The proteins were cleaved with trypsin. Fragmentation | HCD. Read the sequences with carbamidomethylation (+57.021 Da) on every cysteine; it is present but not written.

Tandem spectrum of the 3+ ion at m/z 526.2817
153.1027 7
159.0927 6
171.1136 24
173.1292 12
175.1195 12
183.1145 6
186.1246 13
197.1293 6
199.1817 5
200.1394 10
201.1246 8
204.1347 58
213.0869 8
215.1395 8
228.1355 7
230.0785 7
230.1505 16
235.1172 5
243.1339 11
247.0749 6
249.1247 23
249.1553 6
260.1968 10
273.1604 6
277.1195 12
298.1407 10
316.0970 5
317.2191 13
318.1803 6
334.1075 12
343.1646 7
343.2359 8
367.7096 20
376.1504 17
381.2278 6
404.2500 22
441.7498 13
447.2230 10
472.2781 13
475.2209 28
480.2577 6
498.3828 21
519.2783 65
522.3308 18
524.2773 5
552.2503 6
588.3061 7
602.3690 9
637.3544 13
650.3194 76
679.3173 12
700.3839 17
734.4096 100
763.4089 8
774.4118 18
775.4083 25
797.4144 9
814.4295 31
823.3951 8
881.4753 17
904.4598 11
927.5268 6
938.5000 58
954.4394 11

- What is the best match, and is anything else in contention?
  TKIEIDNLMDSIGK (0.99)

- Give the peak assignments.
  [(650.3194, "y6"), (519.2783, "y5"), (204.1347, "y2"), (814.4295, "b7"), (404.2500, "y4"), (700.3839, "b6"), (230.1505, "b2"), (472.2781, "b4"), (186.1246, "y2-H2O"), (317.2191, "y3"), (334.1075, "internal-MDS"), (797.4144, "b7-NH3"), (343.2359, "b3"), (763.4089, "y7"), (343.1646, "internal-IDN"), (927.5268, "b8"), (316.0970, "internal-MDS-H2O")]

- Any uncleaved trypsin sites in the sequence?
  1, on the C-terminal side of K2.

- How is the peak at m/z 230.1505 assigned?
  Identity of m/z 230.1505: b2 - the first 2 residues (TK), charge 1+.